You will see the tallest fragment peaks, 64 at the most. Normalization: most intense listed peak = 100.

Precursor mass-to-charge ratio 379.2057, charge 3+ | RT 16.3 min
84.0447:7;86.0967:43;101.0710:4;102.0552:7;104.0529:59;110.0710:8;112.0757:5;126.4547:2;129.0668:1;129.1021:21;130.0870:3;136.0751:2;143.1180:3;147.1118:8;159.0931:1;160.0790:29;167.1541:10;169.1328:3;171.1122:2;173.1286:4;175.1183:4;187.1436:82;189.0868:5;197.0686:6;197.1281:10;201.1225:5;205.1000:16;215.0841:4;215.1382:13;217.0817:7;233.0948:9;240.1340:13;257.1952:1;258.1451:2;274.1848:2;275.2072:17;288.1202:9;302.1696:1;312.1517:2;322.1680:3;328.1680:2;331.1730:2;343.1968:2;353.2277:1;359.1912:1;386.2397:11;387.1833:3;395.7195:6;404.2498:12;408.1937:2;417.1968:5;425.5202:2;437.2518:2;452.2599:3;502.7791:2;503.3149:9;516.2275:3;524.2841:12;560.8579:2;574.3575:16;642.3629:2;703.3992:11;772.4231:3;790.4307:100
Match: MTISEAVEKK
Certainty: 99%
Competing matches: none
Modified residues: none; Molecular formula: C48H86N12O17S; Calculated mass: 1134.5955 Da; Precursor mass error: -0.2 ppm; Bond coverage: 9 of 9; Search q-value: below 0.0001; Source protein: glycine--tRNA ligase (SMACR_08842, A0A8S8ZGD1); Location: 384-393; Neutral mass: 1134.595 Da
What each peak is: imm E-H2O = 84.0447 | imm L/I = 86.0967 | imm E = 102.0552 | imm M = 104.0529 | y1-H2O = 129.1021 | y1-NH3 = 130.0870 | internal AV-CO = 143.1180 | y1 = 147.1118 | internal AV = 171.1122 | internal IS-CO = 173.1286 | internal TI-CO = 187.1436 | internal SE-CO = 189.0868 | internal TI-H2O = 197.1281 | internal IS = 201.1225 | a2 = 205.1000 | b2-H2O = 215.0841 | internal TI = 215.1382 | internal SE = 217.0817 | b2 = 233.0948 | internal EK-H2O = 240.1340 | y2-H2O = 257.1952 | internal EK = 258.1451 | y2 = 275.2072 | internal SEA = 288.1202 | internal TIS = 302.1696 | b3-H2O = 328.1680 | y6-H2O++ = 343.1968 | y3-H2O = 386.2397 | internal SEAV = 387.1833 | y7++ = 395.7195 | y3 = 404.2498 | y8++ = 452.2599 | y9++ = 502.7791 | y4 = 503.3149 | y5 = 574.3575 | y6 = 703.3992 | y7-H2O = 772.4231 | y7 = 790.4307

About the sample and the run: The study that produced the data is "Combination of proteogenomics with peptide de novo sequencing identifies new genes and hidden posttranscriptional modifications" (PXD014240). The sample under study is from Sordaria macrospora. Experimental condition: strain: R19027 (wild type); genotype: wild type; genome: PRJNA391581; material: mycelium; time: 7 days; medium: BMM liquid medium; method: trypsin digestion, pH 8. Protease: trypsin.